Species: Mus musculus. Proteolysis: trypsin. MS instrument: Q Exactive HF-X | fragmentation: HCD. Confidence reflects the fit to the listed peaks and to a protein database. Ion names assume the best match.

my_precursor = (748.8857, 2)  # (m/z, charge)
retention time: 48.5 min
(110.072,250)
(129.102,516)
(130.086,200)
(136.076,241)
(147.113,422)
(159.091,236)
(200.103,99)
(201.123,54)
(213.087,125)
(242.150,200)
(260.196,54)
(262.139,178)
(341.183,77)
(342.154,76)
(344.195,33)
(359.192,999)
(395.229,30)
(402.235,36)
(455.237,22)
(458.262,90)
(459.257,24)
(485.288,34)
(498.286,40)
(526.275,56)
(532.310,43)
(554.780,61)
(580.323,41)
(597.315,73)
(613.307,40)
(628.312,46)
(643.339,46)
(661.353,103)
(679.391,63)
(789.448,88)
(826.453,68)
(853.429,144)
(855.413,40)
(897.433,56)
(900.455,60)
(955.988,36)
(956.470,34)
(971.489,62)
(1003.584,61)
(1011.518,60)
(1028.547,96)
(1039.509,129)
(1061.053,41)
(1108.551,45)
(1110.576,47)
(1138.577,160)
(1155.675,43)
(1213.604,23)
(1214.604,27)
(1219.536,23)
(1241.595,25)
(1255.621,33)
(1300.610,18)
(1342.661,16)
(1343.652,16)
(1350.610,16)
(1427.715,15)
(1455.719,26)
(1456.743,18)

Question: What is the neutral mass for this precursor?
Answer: That works out to 1495.757 Da: (m/z − 1.00728) × 2.

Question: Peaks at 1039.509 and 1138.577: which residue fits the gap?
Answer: The gap amounts to 99.068; the matching residue is valine (V) at residue mass 99.068.

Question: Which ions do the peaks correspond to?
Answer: y1+ at 147.113, y2+ at 262.139, y3+ at 359.192, y4+ at 458.262, y8+ at 900.455, y9+ at 971.489, y10+ at 1108.551, y10++ at 554.780, y11+ at 1255.621, y11++ at 628.312, b2+ at 242.150, b4+ at 526.275, b5+ at 597.315, b8+ at 853.429, b9+ at 1039.509, b10+ at 1138.577, y1-H2O+ at 129.102, y1-NH3+ at 130.086, y3-H2O+ at 341.183, a9+ at 1011.518, a10+ at 1110.576, internal QA at 200.103, internal PD at 213.087, immonium H at 110.072, immonium W at 159.091

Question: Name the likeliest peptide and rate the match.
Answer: LQFHAGQAWVPDK
Probability: 99%